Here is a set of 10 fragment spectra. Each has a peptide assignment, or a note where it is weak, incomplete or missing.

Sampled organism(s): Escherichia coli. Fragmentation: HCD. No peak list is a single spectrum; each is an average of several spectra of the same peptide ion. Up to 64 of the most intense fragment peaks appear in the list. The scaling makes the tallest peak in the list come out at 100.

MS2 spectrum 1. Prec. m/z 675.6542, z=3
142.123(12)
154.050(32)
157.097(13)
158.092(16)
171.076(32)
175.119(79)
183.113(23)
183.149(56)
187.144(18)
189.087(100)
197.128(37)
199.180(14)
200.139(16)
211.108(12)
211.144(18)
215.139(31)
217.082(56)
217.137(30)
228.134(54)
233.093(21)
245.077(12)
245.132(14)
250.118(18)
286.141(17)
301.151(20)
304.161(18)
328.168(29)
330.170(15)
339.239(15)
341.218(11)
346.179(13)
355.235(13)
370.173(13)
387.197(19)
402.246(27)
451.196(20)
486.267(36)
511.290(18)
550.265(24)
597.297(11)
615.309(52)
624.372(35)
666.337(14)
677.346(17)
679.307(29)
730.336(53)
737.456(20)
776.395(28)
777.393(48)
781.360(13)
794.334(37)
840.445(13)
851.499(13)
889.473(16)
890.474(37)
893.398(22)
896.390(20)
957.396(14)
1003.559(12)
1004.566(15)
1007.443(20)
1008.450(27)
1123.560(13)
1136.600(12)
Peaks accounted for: 175.119 y1, 304.161 y2, 451.196 y3, 550.265 y4, 679.307 y5, 794.334 y6, 957.396 y7, 217.082 b2, 840.445 b8, 158.092 y1-NH3, 387.197 y3-CH4SO, 486.267 y4-CH4SO, 615.309 y5-CH4SO, 730.336 y6-CH4SO, 893.398 y7-CH4SO, 189.087 a2, 286.141 a3, 301.151 internal KGD, 339.239 internal PIK, 511.290 internal PIKGD, 624.372 internal PIKGDL
Assignment: SEPIKGDLLN(+0.98)YDEVM(+15.99)ER, 0.99

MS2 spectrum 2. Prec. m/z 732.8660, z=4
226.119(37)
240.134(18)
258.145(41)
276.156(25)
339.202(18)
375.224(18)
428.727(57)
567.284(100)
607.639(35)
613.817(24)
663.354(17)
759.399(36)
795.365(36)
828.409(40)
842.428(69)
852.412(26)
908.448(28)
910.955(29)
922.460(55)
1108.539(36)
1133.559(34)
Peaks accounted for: 276.156 y2, 375.224 y3, 759.399 y7, 922.460 y8, 1108.539 y9, 428.727 b7 2+, 613.817 b10 2+, 663.354 b11 2+, 842.428 b15 2+, 910.955 b16 2+, 607.639 b16 3+, 828.409 b21 3+, 258.145 y2-H2O
Assignment: RMRPSLDIEQVATGEHWYGQQAVEK, 0.90

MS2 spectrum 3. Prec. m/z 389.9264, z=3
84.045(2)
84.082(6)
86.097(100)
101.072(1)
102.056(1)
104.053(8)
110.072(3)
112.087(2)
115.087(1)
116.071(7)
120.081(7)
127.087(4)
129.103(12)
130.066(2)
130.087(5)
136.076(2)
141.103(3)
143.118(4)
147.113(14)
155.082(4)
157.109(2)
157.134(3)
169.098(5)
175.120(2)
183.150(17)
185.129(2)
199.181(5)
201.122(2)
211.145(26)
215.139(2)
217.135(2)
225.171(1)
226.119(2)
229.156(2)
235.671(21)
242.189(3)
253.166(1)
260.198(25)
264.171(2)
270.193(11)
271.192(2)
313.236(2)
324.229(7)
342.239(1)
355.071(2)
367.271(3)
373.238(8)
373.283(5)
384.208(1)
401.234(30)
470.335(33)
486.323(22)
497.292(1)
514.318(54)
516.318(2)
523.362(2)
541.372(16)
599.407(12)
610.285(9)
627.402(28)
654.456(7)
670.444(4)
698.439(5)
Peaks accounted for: 147.113 y1, 260.198 y2, 373.283 y3, 470.335 y4, 235.671 y4 2+, 541.372 y5, 271.192 y5 2+, 654.456 y6, 270.193 b2, 401.234 b3, 201.122 b3 2+, 514.318 b4, 627.402 b5, 698.439 b6, 129.103 y1-H2O, 130.087 y1-NH3, 242.189 y2-H2O, 253.166 b2-NH3, 127.087 b2-NH3 2+, 384.208 b3-NH3, 497.292 b4-NH3, 373.238 a3, 486.323 a4, 599.407 a5, 670.444 a6, 141.103 internal AP-CO, 157.134 internal LA-CO, 169.098 internal AP, 183.150 internal PI-CO, 185.129 internal LA, 211.145 internal PI, 324.229 internal PII, 84.082 immonium K-NH3, 86.097 immonium L/I, 104.053 immonium M, 112.087 immonium R-NH3
Assignment: RLMLLAPIIK, 0.99

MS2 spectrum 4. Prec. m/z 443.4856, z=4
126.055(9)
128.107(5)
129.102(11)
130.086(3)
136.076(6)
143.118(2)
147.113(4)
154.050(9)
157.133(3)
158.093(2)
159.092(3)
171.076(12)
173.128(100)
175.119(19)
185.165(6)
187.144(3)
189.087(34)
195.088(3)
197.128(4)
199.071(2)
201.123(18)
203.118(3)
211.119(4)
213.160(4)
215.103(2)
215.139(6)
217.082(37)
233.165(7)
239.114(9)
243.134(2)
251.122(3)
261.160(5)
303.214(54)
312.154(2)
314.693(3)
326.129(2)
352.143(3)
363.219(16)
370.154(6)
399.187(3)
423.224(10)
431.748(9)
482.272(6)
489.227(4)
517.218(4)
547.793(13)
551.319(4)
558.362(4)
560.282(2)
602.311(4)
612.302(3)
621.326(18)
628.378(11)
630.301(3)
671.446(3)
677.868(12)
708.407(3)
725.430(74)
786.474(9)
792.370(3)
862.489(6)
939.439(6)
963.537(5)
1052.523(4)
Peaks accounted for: 175.119 y1, 303.214 y2, 628.378 y5, 314.693 y5 2+, 725.430 y6, 363.219 y6 2+, 862.489 y7, 431.748 y7 2+, 963.537 y8, 482.272 y8 2+, 547.793 y9 2+, 621.326 y10 2+, 677.868 y11 2+, 201.123 b2, 158.093 y1-NH3, 708.407 y6-NH3, 399.187 b4-H2O, 173.128 a2, 189.087 internal SE-CO, 199.071 internal SE-H2O, 211.119 internal TH-CO, 215.139 internal EL-CO, 217.082 internal SE, 233.165 internal LF-CO, 239.114 internal TH, 243.134 internal EL, 261.160 internal LF, 352.143 internal MTH-H2O, 370.154 internal MTH, 423.224 internal PPLD, 517.218 internal FMTH, 551.319 internal PPLDK
Assignment: SLSELFMTHPPLDKR, 0.99

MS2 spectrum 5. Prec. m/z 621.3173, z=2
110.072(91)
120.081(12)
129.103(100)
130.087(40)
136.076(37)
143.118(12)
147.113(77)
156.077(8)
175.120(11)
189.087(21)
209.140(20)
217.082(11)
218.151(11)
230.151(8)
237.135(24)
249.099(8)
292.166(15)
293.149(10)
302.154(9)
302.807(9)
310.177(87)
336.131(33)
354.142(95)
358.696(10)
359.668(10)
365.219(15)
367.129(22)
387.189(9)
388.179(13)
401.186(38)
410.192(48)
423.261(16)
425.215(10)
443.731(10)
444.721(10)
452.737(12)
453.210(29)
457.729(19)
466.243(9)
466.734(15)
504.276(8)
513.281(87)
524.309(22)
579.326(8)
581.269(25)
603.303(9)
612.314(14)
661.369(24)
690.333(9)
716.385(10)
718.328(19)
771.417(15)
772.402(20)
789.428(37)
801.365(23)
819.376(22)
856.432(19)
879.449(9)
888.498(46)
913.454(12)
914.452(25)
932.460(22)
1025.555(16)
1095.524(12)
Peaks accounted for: 147.113 y1, 310.177 y2, 423.261 y3, 524.309 y4, 661.369 y5, 789.428 y6, 888.498 y7, 1025.555 y8, 513.281 y8 2+, 217.082 b2, 354.142 b3, 453.210 b4, 581.269 b5, 718.328 b6, 359.668 b6 2+, 819.376 b7, 410.192 b7 2+, 932.460 b8, 466.734 b8 2+, 1095.524 b9, 129.103 y1-H2O, 130.087 y1-NH3, 292.166 y2-H2O, 293.149 y2-NH3, 771.417 y6-H2O, 772.402 y6-NH3, 504.276 y8-H2O 2+, 336.131 b3-H2O, 801.365 b7-H2O, 401.186 b7-H2O 2+, 914.452 b8-H2O, 457.729 b8-H2O 2+, 189.087 a2, 425.215 a4, 690.333 a6, 612.314 parent-H2O 2+, 209.140 internal HV-CO, 237.135 internal HV, 466.243 internal VQHT, 110.072 immonium H, 136.076 immonium Y
Assignment: SEHVQHTLYK, 0.99

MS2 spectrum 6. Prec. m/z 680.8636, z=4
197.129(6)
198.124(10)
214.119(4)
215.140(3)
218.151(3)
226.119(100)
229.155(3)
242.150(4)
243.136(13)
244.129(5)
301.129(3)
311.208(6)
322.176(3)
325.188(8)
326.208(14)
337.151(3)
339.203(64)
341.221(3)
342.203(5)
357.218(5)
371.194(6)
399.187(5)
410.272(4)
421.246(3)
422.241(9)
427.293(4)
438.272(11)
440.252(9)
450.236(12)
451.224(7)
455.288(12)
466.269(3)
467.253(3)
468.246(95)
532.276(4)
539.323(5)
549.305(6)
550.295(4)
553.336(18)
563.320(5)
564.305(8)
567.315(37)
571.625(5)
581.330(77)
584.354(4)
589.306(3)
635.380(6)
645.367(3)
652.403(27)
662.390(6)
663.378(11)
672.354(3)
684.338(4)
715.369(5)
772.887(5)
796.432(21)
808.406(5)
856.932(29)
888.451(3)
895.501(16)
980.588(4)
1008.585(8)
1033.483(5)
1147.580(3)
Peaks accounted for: 218.151 y2, 532.276 y6, 715.369 y16 2+, 772.887 y17 2+, 808.406 y18 2+, 856.932 y19 2+, 571.625 y19 3+, 584.354 b5, 796.432 b7, 895.501 b8, 1008.585 b9, 980.588 a9, 341.221 internal IVQ, 399.187 internal SPDV
Assignment: RIVQSPDVIPADSEAGRAALAAGGEAAK, 0.90

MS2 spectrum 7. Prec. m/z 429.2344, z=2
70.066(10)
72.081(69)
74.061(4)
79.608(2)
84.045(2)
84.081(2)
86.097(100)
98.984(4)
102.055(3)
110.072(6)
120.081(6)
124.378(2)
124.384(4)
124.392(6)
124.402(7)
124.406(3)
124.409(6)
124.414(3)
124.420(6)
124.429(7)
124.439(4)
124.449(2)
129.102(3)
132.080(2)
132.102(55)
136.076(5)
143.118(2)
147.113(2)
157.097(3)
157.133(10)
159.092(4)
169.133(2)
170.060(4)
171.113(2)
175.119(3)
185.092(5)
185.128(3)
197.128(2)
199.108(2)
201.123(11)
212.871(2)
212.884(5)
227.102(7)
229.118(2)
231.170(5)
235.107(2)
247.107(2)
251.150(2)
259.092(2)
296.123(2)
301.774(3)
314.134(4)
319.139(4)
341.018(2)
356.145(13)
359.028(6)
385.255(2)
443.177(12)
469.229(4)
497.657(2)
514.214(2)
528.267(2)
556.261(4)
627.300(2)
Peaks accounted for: 132.102 y1, 231.170 y2, 185.092 b2, 314.134 b3, 443.177 b4, 556.261 b5, 627.300 b6, 296.123 b3-H2O, 157.097 a2, 528.267 a5, 143.118 internal AV-CO, 157.133 internal IA-CO, 171.113 internal AV, 185.128 internal IA, 199.108 internal PE-CO, 227.102 internal PE, 259.092 internal EE, 356.145 internal PEE, 469.229 internal PEEI, 70.066 immonium P, 72.081 immonium V, 84.045 immonium E-H2O, 86.097 immonium L/I, 102.055 immonium E
Assignment: SPEEIAVL, 0.99

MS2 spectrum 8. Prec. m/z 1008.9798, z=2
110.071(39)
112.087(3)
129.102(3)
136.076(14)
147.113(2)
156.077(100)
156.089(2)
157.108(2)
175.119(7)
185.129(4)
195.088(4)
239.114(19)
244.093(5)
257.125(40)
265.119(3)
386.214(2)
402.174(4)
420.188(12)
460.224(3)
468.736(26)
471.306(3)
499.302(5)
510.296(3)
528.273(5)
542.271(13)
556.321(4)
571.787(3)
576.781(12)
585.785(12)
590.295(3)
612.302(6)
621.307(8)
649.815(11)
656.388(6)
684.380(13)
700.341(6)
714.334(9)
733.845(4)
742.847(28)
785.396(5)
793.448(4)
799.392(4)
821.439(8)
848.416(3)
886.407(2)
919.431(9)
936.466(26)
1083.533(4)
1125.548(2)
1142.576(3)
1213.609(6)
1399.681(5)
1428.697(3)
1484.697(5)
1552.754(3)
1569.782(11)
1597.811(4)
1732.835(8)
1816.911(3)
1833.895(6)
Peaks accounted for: 156.077 y1, 257.125 y2, 420.188 y3, 590.295 y5, 386.214 b3, 499.302 b4, 556.321 b5, 684.380 b6, 821.439 b7, 936.466 b8, 1083.533 b9, 542.271 b9 2+, 585.785 b10 2+, 621.307 b11 2+, 649.815 b12 2+, 714.334 b13 2+, 1484.697 b14, 742.847 b14 2+, 799.392 b15 2+, 239.114 y2-H2O, 402.174 y3-H2O, 919.431 b8-NH3, 576.781 b10-H2O 2+, 612.302 b11-H2O 2+, 733.845 b14-H2O 2+, 471.306 a4, 656.388 a6, 793.448 a7, 244.093 internal GEG, 265.119 internal YT, 110.071 immonium H, 112.087 immonium R-NH3, 136.076 immonium Y
Assignment: RQTLGQHDFSAGEGLYTH, 0.99

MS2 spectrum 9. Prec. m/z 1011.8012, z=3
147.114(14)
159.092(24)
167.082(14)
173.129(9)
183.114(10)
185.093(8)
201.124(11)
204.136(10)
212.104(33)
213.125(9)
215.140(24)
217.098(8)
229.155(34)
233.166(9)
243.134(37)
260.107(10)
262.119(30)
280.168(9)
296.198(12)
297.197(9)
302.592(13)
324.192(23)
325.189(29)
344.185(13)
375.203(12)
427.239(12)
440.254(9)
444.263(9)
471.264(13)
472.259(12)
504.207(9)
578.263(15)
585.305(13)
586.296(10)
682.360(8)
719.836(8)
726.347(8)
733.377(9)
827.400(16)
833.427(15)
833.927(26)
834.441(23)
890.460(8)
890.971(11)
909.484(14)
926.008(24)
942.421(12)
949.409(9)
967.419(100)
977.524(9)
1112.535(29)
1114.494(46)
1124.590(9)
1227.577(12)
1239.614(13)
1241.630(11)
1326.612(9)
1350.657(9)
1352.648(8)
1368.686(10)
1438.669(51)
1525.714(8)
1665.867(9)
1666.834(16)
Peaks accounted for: 147.114 y1, 726.347 y6, 827.400 y7, 942.421 y8, 1112.535 y10, 1326.612 y12, 201.124 b2, 183.114 b2-H2O, 173.129 a2, 159.092 immonium W
Assignment: SLWAGDAETGVTIMQM(+15.99)DVGLDTGDMLYK, 0.50; SLWAGDAETGVTIM(+15.99)QMDVGLDTGDMLYK, 0.40
The doubt is over which residue is modified.

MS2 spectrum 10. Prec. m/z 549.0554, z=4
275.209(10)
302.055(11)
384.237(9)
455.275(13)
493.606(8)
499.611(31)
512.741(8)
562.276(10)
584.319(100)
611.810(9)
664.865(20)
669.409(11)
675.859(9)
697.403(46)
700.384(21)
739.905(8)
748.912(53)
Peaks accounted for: 275.209 y2, 664.865 y12 2+, 700.384 y13 2+, 748.912 y14 2+, 499.611 y14 3+, 384.237 b3, 455.275 b4, 584.319 b5, 697.403 b6, 739.905 y14-H2O 2+, 669.409 a6
Assignment: RNLAELPASAAHSHQHVVKK, 0.90